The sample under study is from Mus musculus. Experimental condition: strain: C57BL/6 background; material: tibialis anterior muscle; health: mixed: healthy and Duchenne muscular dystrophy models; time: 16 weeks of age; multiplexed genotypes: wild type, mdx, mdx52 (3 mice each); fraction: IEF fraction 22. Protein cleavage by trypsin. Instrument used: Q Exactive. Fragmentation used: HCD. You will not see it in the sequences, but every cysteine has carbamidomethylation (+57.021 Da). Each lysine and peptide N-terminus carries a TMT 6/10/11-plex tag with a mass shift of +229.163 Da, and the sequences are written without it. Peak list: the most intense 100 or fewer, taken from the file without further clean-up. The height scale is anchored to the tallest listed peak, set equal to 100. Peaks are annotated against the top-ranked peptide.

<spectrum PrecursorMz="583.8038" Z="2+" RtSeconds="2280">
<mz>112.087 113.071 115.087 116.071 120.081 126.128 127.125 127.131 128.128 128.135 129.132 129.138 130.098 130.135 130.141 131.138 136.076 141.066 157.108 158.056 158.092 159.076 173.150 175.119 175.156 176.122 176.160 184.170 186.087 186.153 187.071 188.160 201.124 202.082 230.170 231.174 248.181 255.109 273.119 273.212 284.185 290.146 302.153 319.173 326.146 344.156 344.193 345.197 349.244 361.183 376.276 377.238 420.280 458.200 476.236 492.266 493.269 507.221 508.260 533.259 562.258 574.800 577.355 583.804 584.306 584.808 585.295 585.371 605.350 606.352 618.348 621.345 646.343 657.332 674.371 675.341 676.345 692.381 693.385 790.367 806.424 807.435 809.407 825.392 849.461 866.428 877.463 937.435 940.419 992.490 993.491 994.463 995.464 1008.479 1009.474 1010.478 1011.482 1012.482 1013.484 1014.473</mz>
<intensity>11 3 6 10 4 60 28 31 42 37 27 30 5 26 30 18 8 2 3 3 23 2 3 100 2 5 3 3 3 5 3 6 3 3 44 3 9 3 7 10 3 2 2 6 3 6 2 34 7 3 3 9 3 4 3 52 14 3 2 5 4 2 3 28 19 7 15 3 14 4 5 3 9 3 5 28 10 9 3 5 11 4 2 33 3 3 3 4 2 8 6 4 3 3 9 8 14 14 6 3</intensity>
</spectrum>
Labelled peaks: Imm-R-17 at 112.087 | Imm-F at 120.081 | reporter ion at 126.128 | reporter ion at 127.125 | reporter ion at 127.131 | reporter ion at 128.128 | reporter ion at 128.135 | reporter ion at 129.132 | reporter ion at 129.138 | reporter ion at 130.135 | reporter ion at 130.141 | reporter ion at 131.138 | y1-18 at 157.108 | y1-17 at 158.092 | AD-28 internal at 159.076 | y1 at 175.119 | y1 M+1 at 176.122 | NA internal at 186.087 | AD internal at 187.071 | IS internal at 201.124 | SN internal at 202.082 | cleaved tag at 230.170 | cleaved tag M+1 at 231.174 | y2-17 at 273.119 | y2 at 290.146 | y3-17 at 344.156 | a1 at 349.244 | y3 at 361.183 | b1 at 377.238 | y4-17 at 458.200 | b2 at 492.266 | b2 M+1 at 493.269 | y5 at 562.258 | parent-18^2+ at 574.800 | a3 at 577.355 | parent^2+ at 583.804 | parent^2+ M+1 at 584.306 | parent^2+ M+2 at 584.808 | b3 at 605.350 | b3 M+1 at 606.352 | y6-18 at 657.332 | b4-18 at 674.371 | y6 at 675.341 | y6 M+1 at 676.345 | b4 at 692.381 | b4 M+1 at 693.385 | y7 at 790.367 | b5 at 806.424 | b5 M+1 at 807.435 | a6 at 849.461 | b6 at 877.463 | b7 at 992.490 | b7 M+1 at 993.491
Peptide: FDISNADR
Match confidence: 99%
Modified residues: only the fixed ones | Monoisotopic mass: 1165.5930 Da | Intensity explained: 74% | Bonds covered: 7 of 7 | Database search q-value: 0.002 | Species: Mus musculus | Measured neutral mass: 1165.593 Da